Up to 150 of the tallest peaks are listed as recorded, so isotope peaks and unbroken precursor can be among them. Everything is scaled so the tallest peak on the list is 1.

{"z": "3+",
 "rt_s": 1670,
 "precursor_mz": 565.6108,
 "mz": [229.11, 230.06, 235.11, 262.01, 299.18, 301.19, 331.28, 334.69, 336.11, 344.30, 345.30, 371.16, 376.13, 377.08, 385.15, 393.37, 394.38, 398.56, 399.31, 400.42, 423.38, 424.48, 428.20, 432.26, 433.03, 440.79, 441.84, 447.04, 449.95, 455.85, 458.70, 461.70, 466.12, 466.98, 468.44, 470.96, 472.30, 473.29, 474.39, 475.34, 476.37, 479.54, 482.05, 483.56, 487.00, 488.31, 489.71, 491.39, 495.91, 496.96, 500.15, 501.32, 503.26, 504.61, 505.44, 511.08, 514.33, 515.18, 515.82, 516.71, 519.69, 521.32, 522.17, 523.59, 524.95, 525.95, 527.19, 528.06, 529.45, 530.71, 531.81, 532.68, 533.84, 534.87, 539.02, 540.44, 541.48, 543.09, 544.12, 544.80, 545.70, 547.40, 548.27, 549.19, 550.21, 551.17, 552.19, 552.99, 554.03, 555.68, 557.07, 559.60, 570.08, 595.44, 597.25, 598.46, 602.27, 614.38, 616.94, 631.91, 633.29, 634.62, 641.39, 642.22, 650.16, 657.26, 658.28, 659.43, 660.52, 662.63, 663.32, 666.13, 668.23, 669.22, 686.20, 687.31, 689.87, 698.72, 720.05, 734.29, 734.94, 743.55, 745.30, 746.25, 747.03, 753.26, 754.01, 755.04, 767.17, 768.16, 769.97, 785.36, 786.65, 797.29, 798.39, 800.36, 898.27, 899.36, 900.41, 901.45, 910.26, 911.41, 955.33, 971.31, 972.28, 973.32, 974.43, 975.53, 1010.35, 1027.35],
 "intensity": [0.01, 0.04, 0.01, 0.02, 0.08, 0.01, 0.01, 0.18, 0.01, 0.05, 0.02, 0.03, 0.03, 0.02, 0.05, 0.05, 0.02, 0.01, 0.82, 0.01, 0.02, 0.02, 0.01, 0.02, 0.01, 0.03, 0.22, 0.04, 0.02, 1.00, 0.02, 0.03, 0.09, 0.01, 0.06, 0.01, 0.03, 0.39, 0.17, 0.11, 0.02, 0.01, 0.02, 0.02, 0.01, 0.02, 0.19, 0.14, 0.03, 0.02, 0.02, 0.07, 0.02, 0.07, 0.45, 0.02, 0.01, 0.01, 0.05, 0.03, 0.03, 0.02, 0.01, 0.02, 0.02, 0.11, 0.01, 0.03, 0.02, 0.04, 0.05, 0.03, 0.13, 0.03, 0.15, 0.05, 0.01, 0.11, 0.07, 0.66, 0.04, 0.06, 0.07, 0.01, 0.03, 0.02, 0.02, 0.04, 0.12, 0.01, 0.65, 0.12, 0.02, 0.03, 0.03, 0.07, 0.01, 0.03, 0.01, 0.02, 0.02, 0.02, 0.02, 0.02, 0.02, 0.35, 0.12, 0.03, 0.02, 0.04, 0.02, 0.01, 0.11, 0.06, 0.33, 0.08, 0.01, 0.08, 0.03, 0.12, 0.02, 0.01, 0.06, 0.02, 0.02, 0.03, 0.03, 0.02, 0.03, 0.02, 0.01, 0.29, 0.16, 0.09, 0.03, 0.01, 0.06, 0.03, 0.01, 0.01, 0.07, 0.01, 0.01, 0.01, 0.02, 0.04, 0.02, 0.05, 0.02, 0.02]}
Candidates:
- (+229.16)-THEAEIVEGENHT - high
Elemental formula: C68[13C]4H112N19[15N]O27; Calculated monoisotopic mass: 1693.8110 Da; Explained intensity: 43%; Bonds covered: 9 of 12; Protein: Filamin-A (Flna, Q8BTM8); Taxon: Mus musculus; Neutral mass: 1693.811 Da; Order not fixed by the main ion series: T1-E3, N11-H12
Interpreted peaks:
* 334.69 = b4(2+) or y6-H2O(2+)
* 371.16 = y3
* 399.31 = b5(2+)
* 455.85 = b6(2+)
* 500.15 = y4
* 505.44 = b7(2+)
* 525.95 = b12(3+)
* 539.02 = y5-H2O
* 557.07 = y5
* 559.60 = precursor-H2O(3+)
* 597.25 = b3
* 668.23 = b4
* 669.22 = b4 iso1
* 686.20 = y6
* 687.31 = y6 iso1
* 785.36 = y7
* 797.29 = b5
* 798.39 = b5 iso1
* 898.27 = y8
* 899.36 = y8 iso1
* 1027.35 = y9

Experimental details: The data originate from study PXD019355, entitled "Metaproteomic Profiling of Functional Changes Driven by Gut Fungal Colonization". organism=Mus musculus. Sample conditions: material: jejunal tissue. enzyme=trypsin. Acquisition details: instrument Orbitrap Fusion Lumos, fragmentation CID. Fragment m/z values are accurate only to about 0.5.